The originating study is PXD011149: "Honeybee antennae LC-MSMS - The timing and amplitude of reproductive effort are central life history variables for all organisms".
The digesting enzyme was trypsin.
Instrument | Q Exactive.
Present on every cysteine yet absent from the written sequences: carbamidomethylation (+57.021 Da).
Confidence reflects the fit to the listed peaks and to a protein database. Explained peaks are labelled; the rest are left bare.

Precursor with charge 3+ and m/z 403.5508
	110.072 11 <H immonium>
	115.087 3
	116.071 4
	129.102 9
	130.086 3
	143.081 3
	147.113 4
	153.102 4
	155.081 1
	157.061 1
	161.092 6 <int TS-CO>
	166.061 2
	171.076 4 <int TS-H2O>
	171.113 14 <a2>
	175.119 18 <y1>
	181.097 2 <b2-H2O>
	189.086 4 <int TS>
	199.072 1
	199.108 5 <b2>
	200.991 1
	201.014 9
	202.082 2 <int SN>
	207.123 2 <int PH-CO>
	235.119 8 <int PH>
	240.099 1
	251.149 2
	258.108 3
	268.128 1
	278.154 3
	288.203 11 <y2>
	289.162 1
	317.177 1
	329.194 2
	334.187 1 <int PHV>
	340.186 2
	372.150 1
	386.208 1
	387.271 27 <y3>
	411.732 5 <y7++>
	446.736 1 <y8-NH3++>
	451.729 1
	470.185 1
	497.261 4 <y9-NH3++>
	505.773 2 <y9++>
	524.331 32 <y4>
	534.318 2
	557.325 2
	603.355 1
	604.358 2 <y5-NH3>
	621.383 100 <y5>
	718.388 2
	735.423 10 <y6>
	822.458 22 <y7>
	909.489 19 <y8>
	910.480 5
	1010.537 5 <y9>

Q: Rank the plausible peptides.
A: TPTSSNPHVLR
Estimated probability: 0.99

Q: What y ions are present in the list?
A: y1, y2, y3, y4, y5, y6, y7, y8 and y9.